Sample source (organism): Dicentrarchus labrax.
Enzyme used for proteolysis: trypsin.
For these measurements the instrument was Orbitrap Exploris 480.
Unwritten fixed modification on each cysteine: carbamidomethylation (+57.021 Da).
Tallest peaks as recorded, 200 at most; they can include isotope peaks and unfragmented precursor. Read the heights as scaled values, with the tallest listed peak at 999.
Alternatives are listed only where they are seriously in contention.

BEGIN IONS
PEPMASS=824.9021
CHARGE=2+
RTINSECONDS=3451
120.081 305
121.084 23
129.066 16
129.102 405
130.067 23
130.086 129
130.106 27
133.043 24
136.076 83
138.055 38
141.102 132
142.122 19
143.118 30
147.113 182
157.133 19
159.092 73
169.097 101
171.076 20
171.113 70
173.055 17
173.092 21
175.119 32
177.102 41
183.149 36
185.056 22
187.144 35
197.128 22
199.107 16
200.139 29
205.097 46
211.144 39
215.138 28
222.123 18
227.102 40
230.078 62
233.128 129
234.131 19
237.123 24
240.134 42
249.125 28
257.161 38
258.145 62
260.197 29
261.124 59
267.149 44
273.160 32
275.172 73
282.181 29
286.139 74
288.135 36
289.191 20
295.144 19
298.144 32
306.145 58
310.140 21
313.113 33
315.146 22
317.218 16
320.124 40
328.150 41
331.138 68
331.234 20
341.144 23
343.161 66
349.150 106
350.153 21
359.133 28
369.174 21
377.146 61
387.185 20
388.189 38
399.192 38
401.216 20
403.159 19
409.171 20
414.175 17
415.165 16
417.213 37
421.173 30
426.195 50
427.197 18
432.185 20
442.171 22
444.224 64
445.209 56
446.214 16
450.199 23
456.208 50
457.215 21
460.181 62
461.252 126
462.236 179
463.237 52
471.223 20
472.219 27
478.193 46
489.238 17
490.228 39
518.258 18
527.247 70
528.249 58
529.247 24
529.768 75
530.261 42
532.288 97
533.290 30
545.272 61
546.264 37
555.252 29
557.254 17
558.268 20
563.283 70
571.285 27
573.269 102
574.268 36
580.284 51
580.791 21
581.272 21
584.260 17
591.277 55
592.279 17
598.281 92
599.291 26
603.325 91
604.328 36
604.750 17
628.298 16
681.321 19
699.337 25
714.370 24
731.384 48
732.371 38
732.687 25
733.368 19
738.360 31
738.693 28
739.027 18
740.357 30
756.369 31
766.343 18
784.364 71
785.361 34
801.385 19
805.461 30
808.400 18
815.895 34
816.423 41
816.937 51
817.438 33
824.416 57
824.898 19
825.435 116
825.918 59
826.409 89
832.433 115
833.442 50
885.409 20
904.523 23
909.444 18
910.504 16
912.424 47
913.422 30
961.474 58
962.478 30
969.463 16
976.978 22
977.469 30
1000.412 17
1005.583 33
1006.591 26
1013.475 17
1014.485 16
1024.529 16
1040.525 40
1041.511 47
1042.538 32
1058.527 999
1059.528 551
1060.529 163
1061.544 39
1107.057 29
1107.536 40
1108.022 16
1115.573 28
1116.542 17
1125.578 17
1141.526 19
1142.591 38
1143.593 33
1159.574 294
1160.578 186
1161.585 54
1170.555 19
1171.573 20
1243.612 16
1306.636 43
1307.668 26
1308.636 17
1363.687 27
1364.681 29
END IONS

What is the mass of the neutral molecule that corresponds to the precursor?
It is 1647.790 Da, since (m/z − 1.00728) × 2 gives that value.

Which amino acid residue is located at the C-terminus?
K, that is, lysine.

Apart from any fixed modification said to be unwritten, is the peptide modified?
Reportable modification: yes; deamidation on N3.

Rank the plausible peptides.
LGN(deam)GFTPETQAAWQK
Reliability: 99%

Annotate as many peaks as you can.
imm F 120.081 | imm F M+1 121.084 | y1-H2O 129.102 | y1-NH3 130.086 | y1-H2O M+1 130.106 | a2 143.118 | y1 147.113 | imm W 159.092 | b2 171.113 | int. GN(deam) 173.055 | int. GF-CO 177.102 | int. TP 199.107 | int. GF 205.097 | int. PE 227.102 | int. GN(deam)G 230.078 | int. FT 249.125 | y2-H2O 257.161 | a3 258.145 | y2 275.172 | b3 286.139 | int. GFT-H2O 288.135 | int. GFT 306.145 | int. TPE-H2O 310.140 | int. WQ 315.146 | int. N(deam)GF 320.124 | int. TPE 328.150 | b4 343.161 | int. GN(deam)GF 377.146 | int. N(deam)GFT 421.173 | y3-NH3 444.224 | int. PETQ 456.208 | int. PETQ M+1 457.215 | y3 461.252 | a5 462.236 | a5 M+1 463.237 | b5-H2O 472.219 | b5 490.228 | int. PETQA 527.247 | y9(2+) 529.768 | y4 532.288 | y4 M+1 533.290 | a6 563.283 | y10-H2O(2+) 571.285 | b6-H2O 573.269 | b6-H2O M+1 574.268 | b6 591.277 | b6 M+1 592.279 | int. PETQAA 598.281 | y5 603.325 | y5 M+1 604.328 | y6 731.384 | p-H2O(2+) 815.895 | p(2+) 824.898 | y7 832.433 | y7 M+1 833.442 | y8 961.474 | y8 M+1 962.478 | y9-H2O 1040.525 | y9 1058.527 | y9 M+1 1059.528 | y9 M+2 1060.529 | y10 1159.574 | y10 M+1 1160.578 | y10 M+2 1161.585 | y11 1306.636

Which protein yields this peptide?
Hemoglobin beta embryonic-2 (LOC127373149, A0A1L6V011), residues 119 to 133.